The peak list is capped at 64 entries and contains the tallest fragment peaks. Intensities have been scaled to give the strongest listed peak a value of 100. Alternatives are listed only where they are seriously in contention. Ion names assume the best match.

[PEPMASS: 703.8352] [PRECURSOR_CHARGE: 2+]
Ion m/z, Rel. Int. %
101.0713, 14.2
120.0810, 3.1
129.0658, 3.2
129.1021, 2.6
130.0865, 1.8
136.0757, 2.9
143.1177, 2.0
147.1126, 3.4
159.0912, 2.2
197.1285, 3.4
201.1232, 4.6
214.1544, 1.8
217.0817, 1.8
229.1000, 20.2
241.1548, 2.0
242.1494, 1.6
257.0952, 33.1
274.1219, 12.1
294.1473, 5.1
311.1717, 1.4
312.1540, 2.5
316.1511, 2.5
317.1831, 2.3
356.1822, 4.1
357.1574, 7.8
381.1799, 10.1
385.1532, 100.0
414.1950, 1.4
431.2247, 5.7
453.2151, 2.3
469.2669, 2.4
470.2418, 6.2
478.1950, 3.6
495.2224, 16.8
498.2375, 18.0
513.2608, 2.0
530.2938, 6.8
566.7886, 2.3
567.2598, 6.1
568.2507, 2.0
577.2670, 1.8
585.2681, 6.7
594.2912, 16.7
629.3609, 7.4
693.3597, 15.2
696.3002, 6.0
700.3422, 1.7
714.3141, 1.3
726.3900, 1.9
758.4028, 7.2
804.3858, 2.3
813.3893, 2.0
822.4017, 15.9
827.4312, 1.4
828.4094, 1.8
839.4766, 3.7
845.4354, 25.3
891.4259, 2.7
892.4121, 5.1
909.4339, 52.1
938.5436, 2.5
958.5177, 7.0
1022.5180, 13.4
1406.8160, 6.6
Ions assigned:
  147.11 y_1 +K
  294.15 y_2 +M[Oxidation]
  381.18 y_3 +S
  495.22 y_4 +N
  594.29 y_5 +V
  693.36 y_6 +V
  822.40 y_7 +E
  909.43 y_8 +S
  1022.52 y_9 +I
  257.10 b_2 +C[Pyro-carbamidomethyl]L
  385.15 b_3 +Q
  498.24 b_4 +I
  585.27 b_5 +S
  714.31 b_6 +E
  129.10 y_1-H2O
  130.09 y_1-NH3
  317.18 y_3-CH4SO
  431.22 y_4-CH4SO
  478.20 y_4-NH3
  530.29 y_5-CH4SO
  577.27 y_5-NH3
  629.36 y_6-CH4SO
  758.40 y_7-CH4SO
  804.39 y_7-H2O
  845.44 y_8-CH4SO
  891.43 y_8-H2O
  892.41 y_8-NH3
  958.52 y_9-CH4SO
  566.79 y_10-H2O 2+
  567.26 b_5-H2O
  696.30 b_6-H2O
  229.10 a_2
  357.16 a_3
  470.24 a_4
  201.12 internal IS
  214.15 internal LQ-CO
  217.08 internal SE
  242.15 internal LQ
  316.15 internal SEV
  101.07 imm(Q)
Suggested sequence: C[Pyro-carbamidomethyl]LQISEVVNSM[Oxidation]K (0.75)

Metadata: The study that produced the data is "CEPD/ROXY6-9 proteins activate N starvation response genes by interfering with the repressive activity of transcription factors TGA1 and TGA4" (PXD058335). The origin of the sample is Arabidopsis thaliana. The sample: strain: Col-0; material: root; treatment: biotin 150 µM, 1 h; extract: streptavidin pull-down of biotinylated proteins. Proteolysis: trypsin. Instrument: Q Exactive HF. Fragments with a clear isotope pattern were recalculated as singly charged ions.